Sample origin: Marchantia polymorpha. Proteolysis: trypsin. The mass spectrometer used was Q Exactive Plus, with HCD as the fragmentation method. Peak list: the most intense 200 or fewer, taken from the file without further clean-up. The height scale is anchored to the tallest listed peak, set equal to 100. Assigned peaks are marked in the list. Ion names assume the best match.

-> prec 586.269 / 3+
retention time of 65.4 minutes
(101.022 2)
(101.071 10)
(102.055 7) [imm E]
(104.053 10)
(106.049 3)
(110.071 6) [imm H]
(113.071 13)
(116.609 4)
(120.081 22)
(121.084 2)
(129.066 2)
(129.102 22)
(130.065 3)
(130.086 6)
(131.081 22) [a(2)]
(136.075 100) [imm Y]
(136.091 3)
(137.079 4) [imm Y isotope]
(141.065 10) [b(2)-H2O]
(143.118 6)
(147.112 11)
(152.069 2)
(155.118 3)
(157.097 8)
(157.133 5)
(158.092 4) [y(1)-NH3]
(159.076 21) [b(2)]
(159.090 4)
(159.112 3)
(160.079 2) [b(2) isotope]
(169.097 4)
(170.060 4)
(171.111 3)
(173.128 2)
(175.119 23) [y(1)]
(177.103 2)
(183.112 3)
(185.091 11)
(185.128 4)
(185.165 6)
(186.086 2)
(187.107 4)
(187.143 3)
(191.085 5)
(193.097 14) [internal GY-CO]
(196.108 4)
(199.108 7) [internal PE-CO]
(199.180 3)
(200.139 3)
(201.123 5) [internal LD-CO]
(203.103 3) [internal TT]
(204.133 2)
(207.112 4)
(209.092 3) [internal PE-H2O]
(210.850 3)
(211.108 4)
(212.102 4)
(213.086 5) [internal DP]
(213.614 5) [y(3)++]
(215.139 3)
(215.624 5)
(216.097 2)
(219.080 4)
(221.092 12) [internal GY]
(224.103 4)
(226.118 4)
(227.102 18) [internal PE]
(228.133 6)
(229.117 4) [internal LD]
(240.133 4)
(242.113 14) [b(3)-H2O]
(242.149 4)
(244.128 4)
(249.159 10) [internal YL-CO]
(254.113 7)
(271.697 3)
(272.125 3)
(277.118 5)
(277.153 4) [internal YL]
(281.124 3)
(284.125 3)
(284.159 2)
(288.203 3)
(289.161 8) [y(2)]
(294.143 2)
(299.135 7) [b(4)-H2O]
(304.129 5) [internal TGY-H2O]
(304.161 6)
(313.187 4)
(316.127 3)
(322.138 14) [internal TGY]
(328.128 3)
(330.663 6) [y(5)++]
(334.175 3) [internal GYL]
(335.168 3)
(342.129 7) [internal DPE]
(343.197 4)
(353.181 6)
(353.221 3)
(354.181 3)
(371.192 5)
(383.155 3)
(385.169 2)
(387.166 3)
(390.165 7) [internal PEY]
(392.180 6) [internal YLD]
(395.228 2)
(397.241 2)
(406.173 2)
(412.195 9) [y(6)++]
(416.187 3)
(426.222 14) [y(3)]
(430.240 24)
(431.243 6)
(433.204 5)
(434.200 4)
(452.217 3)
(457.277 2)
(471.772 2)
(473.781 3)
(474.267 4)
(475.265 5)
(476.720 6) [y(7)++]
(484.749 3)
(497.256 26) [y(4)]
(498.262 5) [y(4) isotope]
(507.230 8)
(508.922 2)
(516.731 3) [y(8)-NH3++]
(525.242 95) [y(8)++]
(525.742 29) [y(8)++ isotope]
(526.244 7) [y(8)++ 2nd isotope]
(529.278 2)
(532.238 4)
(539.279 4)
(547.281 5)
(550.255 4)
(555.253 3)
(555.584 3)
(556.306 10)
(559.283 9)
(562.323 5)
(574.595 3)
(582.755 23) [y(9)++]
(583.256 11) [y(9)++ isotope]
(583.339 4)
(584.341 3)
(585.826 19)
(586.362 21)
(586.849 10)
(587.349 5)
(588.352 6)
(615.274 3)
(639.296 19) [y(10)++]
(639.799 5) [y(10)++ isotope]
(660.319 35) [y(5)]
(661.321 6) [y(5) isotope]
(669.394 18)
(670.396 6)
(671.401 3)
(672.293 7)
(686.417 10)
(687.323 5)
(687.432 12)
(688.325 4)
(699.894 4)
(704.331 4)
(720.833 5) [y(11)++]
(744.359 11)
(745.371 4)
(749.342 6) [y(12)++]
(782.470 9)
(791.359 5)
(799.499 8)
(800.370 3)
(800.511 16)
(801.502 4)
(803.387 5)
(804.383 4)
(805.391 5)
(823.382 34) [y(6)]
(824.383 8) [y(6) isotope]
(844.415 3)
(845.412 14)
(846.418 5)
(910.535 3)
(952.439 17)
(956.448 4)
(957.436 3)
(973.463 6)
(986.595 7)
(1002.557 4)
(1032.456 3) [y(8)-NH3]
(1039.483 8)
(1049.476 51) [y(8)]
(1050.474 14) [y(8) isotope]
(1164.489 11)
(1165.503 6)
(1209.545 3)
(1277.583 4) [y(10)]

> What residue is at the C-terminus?
Residue: arginine (R).

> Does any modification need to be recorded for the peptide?
No.

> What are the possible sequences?
GTTGYLDPEYYAHNR (99%)
Probably mixed in: SPSVIVLTPTR (2+, m/z 585.35): 185.091 b(2); 272.125 b(3); 371.192 b(4); 474.267 y(4); 583.339 b(6); 587.349 y(5); 686.417 y(6); 799.499 y(7)